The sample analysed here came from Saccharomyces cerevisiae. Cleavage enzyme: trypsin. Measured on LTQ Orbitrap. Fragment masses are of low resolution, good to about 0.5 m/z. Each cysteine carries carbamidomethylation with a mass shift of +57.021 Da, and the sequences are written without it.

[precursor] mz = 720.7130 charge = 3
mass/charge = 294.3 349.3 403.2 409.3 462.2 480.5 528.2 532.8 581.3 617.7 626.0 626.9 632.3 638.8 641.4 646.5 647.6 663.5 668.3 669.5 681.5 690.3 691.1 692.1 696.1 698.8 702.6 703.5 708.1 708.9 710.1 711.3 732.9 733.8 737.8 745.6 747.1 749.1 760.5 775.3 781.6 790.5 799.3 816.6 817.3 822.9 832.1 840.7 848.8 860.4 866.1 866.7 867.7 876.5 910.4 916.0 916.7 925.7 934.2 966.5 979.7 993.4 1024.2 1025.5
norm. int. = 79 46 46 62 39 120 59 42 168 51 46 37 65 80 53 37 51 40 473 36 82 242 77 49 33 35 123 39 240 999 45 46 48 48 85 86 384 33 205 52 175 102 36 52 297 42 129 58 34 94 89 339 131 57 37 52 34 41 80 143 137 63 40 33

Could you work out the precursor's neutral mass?
Result 2159.117 Da; calc: (m/z − 1.00728) × 3.

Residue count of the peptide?
20 residues long.

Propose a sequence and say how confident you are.
* IDTVVISAQHADEISTADLR[+6.0201], 0.99

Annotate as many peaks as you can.
668.3 y6, 747.1 b14²⁺, 866.7 y16²⁺, 817.3 y15²⁺, 690.3 b13²⁺, 708.1 y13-H2O²⁺, 760.5 y14²⁺, 781.6 y7 or b15-H2O²⁺, 581.3 y5, 966.5 y18²⁺, 832.1 b16-H2O²⁺, 480.5 y4, 790.5 b15²⁺, 681.5 y12²⁺ or b13-H2O²⁺, 934.2 b18²⁺, 294.3 y2, 409.3 y3, 528.2 b5, 876.5 b17²⁺, 641.4 b6, 916.0 y17²⁺, 626.0 b12²⁺, 532.8 b10²⁺, 1024.2 y19²⁺, 799.3 b8, 669.5 y6 13C, 1025.5 y9

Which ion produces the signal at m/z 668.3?
The ion observed at m/z 668.3 is y6. It represents the last 6 residues (STADLR), charge 1+.

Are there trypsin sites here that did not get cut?
Zero missed sites.

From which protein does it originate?
S-adenosylmethionine synthase 2 (SAM2, P19358), residues 189 to 208.

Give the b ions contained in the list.
b5, b6, b8, b10, b12, b13, b14, b15, b17 and b18.